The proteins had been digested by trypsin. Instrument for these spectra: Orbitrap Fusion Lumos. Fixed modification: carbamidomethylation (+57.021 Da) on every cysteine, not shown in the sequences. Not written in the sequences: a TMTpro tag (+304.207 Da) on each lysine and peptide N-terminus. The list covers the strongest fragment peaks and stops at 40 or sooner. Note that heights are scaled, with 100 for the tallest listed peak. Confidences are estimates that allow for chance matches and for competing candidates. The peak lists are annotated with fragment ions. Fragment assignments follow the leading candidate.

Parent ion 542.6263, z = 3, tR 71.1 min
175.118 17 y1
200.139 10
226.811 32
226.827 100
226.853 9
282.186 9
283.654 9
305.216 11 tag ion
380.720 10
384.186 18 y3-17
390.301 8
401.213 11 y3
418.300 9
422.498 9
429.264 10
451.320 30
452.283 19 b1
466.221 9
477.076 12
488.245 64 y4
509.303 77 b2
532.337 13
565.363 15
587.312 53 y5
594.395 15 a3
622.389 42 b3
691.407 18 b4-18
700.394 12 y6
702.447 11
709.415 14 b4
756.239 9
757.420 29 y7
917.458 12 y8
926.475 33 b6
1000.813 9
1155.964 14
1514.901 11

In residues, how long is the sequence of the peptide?
It contains 12 residues.

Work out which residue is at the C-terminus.
Arginine, R.

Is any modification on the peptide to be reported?
No.

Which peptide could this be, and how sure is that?
FGLSCGLVSPER (secure)

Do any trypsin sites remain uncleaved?
None were missed.

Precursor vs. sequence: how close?
A theoretical m/z of 542.6262 puts the error at +0.2 ppm.

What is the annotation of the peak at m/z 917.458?
You are looking at y8 at m/z 917.458, which corresponds to the last 8 residues (CGLVSPER), charge 1+.

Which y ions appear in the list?
y1, y3, y4, y5, y6, y7 and y8.